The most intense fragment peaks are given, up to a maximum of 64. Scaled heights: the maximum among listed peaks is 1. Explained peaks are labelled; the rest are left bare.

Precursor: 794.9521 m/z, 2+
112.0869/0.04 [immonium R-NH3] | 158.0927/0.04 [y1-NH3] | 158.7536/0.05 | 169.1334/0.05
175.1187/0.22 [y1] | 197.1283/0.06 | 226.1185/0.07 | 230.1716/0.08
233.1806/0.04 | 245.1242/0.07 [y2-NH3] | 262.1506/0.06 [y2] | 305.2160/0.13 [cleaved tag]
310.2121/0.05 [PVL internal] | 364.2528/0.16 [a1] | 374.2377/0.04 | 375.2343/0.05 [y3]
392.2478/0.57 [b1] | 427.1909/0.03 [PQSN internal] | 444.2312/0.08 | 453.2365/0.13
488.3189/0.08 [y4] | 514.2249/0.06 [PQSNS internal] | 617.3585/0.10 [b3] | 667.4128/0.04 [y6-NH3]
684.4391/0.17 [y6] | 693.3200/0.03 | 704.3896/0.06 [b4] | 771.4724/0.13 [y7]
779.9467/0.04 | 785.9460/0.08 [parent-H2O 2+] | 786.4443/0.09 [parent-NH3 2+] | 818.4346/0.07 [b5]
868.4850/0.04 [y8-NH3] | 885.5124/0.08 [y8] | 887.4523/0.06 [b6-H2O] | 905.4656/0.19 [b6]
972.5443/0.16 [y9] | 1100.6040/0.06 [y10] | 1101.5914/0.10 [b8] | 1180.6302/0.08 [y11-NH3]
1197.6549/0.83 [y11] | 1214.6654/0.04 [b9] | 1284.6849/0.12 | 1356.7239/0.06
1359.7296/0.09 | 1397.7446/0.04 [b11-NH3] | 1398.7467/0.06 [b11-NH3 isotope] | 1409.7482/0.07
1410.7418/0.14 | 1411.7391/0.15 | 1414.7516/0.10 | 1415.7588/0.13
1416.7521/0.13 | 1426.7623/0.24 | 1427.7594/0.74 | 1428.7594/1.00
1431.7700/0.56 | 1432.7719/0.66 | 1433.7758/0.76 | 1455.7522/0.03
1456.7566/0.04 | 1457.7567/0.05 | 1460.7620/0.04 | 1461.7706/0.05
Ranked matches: {"(tmtpro)-SPQSNSPVLLSR": "high"}
PTMs: a TMTpro tag on the N-terminus
Chemical formula: C62[13C]7H118N18[15N]2O22
Calculated mass: 1587.8905 Da
Error: -0.5 ppm
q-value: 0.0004
Organism: Homo sapiens
Order not fixed by the main ion series: P7-V8

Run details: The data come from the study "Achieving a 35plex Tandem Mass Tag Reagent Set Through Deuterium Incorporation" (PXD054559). The biological material was derived from Homo sapiens. Protein digestion was performed with trypsin. Acquired with HCD fragmentation.